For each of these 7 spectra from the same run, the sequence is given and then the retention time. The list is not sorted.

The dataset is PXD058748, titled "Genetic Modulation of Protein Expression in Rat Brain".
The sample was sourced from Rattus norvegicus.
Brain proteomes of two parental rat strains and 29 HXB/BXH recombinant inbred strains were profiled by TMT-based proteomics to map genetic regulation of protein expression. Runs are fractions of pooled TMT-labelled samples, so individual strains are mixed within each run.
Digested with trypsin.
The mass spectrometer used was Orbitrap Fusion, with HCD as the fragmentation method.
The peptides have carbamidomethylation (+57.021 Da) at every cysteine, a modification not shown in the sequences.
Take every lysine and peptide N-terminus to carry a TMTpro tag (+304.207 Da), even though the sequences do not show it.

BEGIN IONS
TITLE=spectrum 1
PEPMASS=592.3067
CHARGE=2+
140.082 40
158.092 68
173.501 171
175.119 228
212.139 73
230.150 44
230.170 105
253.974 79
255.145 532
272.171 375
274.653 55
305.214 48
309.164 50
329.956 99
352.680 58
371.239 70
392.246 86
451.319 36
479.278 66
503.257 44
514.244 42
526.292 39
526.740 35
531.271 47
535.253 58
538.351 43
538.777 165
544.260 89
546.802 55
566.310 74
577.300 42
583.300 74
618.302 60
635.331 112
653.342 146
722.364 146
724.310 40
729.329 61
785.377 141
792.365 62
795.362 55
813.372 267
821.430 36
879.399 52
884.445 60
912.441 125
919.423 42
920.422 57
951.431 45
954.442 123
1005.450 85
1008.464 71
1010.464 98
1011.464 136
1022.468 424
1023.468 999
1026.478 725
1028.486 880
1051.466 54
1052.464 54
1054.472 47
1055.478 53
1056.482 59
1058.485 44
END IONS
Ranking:
* SSSSCVPR (near certain)
Fragment ions:
* 175.119 = y1
* 272.171 = y2
* 371.239 = y3
* 531.271 = y4
* 618.302 = y5
* 792.365 = y7
* 392.246 = b1
* 479.278 = b2
* 566.310 = b3
* 653.342 = b4
* 813.372 = b5
* 912.441 = b6
* 158.092 = y1-NH3
* 255.145 = y2-NH3
* 514.244 = y4-NH3
* 635.331 = b4-H2O
* 795.362 = b5-H2O
* 785.377 = a5
* 884.445 = a6
* 583.300 = parent-H2O(2+)
* 305.214 = cleaved tag
RT: 13.2 min

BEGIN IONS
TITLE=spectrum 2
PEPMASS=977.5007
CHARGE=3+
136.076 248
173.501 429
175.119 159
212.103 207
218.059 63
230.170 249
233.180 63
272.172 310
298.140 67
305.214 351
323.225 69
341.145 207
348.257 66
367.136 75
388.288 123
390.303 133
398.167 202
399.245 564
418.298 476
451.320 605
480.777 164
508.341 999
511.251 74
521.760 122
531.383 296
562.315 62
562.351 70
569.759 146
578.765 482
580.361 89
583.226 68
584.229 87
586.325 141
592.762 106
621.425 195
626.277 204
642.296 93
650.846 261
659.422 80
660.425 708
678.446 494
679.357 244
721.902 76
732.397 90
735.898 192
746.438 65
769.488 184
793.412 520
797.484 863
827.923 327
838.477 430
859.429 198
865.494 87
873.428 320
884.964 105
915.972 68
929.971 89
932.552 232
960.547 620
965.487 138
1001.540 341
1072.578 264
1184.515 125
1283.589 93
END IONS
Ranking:
* IIEHYPNEGLDCLAYCGIGK (near certain)
Fragment ions:
* 451.320 = y1
* 508.341 = y2
* 621.425 = y3
* 678.446 = y4
* 838.477 = y5
* 1001.540 = y6
* 1072.578 = y7
* 418.298 = b1
* 531.383 = b2
* 660.425 = b3
* 797.484 = b4
* 399.245 = b4(2+)
* 960.547 = b5
* 480.777 = b5(2+)
* 586.325 = b7(2+)
* 650.846 = b8(2+)
* 679.357 = b9(2+)
* 735.898 = b10(2+)
* 793.412 = b11(2+)
* 873.428 = b12(2+)
* 929.971 = b13(2+)
* 965.487 = b14(2+)
* 390.303 = a1
* 769.488 = a4
* 932.552 = a5
* 212.103 = internal PN
* 218.059 = internal CG
* 341.145 = internal PNE
* 398.167 = internal PNEG
* 511.251 = internal PNEGL
* 626.277 = internal PNEGLD
* 136.076 = immonium Y
* 305.214 = cleaved tag
RT: 87.7 min

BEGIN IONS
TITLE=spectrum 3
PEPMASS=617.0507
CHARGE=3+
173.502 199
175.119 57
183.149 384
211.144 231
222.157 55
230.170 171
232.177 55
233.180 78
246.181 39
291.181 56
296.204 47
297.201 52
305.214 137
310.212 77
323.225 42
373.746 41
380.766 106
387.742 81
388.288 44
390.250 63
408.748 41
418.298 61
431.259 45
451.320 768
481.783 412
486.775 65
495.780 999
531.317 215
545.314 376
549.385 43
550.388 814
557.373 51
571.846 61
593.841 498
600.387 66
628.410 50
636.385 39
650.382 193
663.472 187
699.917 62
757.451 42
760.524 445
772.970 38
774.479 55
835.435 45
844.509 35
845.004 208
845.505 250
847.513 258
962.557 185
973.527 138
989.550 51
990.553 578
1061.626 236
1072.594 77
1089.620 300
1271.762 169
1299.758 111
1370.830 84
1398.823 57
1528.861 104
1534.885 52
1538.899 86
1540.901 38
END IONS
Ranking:
* LRAESEVPIVK (near certain)
Fragment ions:
* 451.320 = y1
* 550.388 = y2
* 663.472 = y3
* 760.524 = y4
* 380.766 = y4(2+)
* 418.298 = b1
* 323.225 = b3(2+)
* 774.479 = b4
* 387.742 = b4(2+)
* 431.259 = b5(2+)
* 990.553 = b6
* 495.780 = b6(2+)
* 1089.620 = b7
* 545.314 = b7(2+)
* 593.841 = b8(2+)
* 1299.758 = b9
* 650.382 = b9(2+)
* 1398.823 = b10
* 699.917 = b10(2+)
* 557.373 = b2-NH3
* 628.410 = b3-NH3
* 757.451 = b4-NH3
* 973.527 = b6-NH3
* 486.775 = b6-H2O(2+)
* 1072.594 = b7-NH3
* 962.557 = a6
* 1061.626 = a7
* 1271.762 = a9
* 1370.830 = a10
* 183.149 = internal PI-CO
* 211.144 = internal PI
* 310.212 = internal VPI
* 305.214 = cleaved tag
RT: 54.7 min

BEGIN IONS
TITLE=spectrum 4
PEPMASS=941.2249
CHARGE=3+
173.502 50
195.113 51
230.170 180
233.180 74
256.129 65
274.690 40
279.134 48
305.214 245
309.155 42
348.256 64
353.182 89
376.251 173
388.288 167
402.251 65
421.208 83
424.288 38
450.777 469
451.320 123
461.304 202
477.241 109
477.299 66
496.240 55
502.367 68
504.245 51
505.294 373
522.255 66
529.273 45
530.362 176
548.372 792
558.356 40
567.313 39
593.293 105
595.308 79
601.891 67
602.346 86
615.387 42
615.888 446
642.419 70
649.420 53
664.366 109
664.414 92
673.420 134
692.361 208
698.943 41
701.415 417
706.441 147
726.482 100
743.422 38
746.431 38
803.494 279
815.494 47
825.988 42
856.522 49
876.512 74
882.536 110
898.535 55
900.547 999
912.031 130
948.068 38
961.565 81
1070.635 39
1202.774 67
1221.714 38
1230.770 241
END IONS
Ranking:
* AEPVPKPPPETAVPPGTPK (near certain)
Fragment ions:
* 451.320 = y1
* 548.372 = y2
* 274.690 = y2(2+)
* 649.420 = y3
* 706.441 = y4
* 803.494 = y5
* 402.251 = y5(2+)
* 900.547 = y6
* 450.777 = y6(2+)
* 376.251 = b1
* 505.294 = b2
* 602.346 = b3
* 701.415 = b4
* 1230.770 = b6
* 615.888 = b6(2+)
* 664.414 = b7(2+)
* 825.988 = b10(2+)
* 876.512 = b11(2+)
* 912.031 = b12(2+)
* 961.565 = b13(2+)
* 530.362 = y2-H2O
* 882.536 = y6-H2O
* 348.256 = a1
* 477.299 = a2
* 673.420 = a4
* 1202.774 = a6
* 195.113 = internal PP
* 256.129 = internal PGT
* 353.182 = internal PPGT
* 421.208 = internal PPPE
* 496.240 = internal PPETA
* 522.255 = internal PPPET
* 593.293 = internal PPPETA
* 595.308 = internal PPETAV
* 726.482 = internal PVPK
* 305.214 = cleaved tag
RT: 56.2 min

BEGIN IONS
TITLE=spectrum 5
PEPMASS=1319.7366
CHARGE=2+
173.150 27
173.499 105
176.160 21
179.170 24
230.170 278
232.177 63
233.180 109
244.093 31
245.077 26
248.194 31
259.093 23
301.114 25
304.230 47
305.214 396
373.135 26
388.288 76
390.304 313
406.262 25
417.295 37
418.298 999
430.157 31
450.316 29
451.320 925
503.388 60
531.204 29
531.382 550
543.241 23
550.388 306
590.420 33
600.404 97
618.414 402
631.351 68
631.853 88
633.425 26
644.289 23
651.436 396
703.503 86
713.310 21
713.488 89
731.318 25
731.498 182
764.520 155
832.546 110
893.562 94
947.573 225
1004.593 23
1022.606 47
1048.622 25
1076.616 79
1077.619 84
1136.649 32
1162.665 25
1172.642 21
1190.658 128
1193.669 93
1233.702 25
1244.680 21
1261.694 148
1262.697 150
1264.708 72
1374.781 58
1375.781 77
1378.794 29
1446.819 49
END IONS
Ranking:
* LISLTDENALAGNEELTVK (near certain)
Fragment ions:
* 451.320 = y1
* 550.388 = y2
* 651.436 = y3
* 764.520 = y4
* 893.562 = y5
* 1022.606 = y6
* 1136.649 = y7
* 1193.669 = y8
* 1264.708 = y9
* 418.298 = b1
* 531.382 = b2
* 618.414 = b3
* 731.498 = b4
* 832.546 = b5
* 947.573 = b6
* 1076.616 = b7
* 1190.658 = b8
* 1261.694 = b9
* 1374.781 = b10
* 633.425 = y3-H2O
* 1004.593 = y6-H2O
* 600.404 = b3-H2O
* 713.488 = b4-H2O
* 1172.642 = b8-H2O
* 1244.680 = b9-NH3
* 390.304 = a1
* 503.388 = a2
* 590.420 = a3
* 703.503 = a4
* 1048.622 = a7
* 1162.665 = a8
* 1233.702 = a9
* 244.093 = internal EN
* 245.077 = internal DE
* 259.093 = internal EE
* 301.114 = internal GNE
* 373.135 = internal NEE
* 430.157 = internal DENA
* 305.214 = cleaved tag
* 1077.619 = b7 iso1
* 1262.697 = b9 iso1
* 1375.781 = b10 iso1
RT: 92.3 min

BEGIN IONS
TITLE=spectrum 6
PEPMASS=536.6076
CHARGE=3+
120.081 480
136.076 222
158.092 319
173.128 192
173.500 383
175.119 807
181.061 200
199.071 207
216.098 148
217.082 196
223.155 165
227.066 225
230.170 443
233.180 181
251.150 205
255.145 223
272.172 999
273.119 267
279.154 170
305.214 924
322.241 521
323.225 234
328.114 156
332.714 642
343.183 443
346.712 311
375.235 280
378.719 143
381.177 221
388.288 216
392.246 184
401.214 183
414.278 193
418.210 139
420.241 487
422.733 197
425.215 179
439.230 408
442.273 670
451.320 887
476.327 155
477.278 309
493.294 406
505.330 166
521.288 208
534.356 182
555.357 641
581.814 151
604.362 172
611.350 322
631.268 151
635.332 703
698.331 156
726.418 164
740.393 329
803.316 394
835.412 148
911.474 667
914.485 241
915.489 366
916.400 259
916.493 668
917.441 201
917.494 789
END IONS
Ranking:
* HLHIGDDDEPR (near certain)
Fragment ions:
* 175.119 = y1
* 272.172 = y2
* 401.214 = y3
* 631.268 = y5
* 803.316 = y7
* 916.400 = y8
* 442.273 = b1
* 555.357 = b2
* 346.712 = b3(2+)
* 158.092 = y1-NH3
* 255.145 = y2-NH3
* 414.278 = a1
* 305.214 = cleaved tag
RT: 22.8 min

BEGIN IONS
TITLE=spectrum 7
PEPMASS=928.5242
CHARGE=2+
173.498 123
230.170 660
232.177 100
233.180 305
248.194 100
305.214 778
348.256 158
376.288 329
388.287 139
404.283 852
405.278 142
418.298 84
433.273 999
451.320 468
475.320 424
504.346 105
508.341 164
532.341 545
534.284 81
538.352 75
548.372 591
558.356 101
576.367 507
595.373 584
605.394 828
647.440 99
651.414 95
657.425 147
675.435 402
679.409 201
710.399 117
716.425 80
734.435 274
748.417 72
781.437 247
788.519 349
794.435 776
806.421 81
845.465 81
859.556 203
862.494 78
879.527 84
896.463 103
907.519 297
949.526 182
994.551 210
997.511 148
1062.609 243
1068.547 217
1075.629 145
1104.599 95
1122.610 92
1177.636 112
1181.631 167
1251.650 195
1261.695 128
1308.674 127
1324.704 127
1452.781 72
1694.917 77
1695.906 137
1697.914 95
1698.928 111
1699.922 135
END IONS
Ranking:
* QVFDLSQEGPK (near certain)
Fragment ions:
* 451.320 = y1
* 548.372 = y2
* 605.394 = y3
* 734.435 = y4
* 862.494 = y5
* 949.526 = y6
* 1062.609 = y7
* 1177.636 = y8
* 1324.704 = y9
* 433.273 = b1
* 532.341 = b2
* 679.409 = b3
* 794.435 = b4
* 907.519 = b5
* 994.551 = b6
* 1122.610 = b7
* 1251.650 = b8
* 1308.674 = b9
* 716.425 = y4-H2O
* 845.465 = y5-NH3
* 1104.599 = b7-H2O
* 405.278 = a1
* 504.346 = a2
* 651.414 = a3
* 879.527 = a5
* 305.214 = cleaved tag
Likely co-fragmented peptide: VATVLATDADSGK/2 at m/z 928.53, with b2 475.320, y2 508.341, b3 576.367, y3 595.373, b4 675.435, y4 710.399, y5 781.437, b5 788.519, b6 859.556, y6 896.463, y7 997.511, y8 1068.547, b8 1075.629, y9 1181.631, b10 1261.695, y12 1452.781
RT: 62.8 min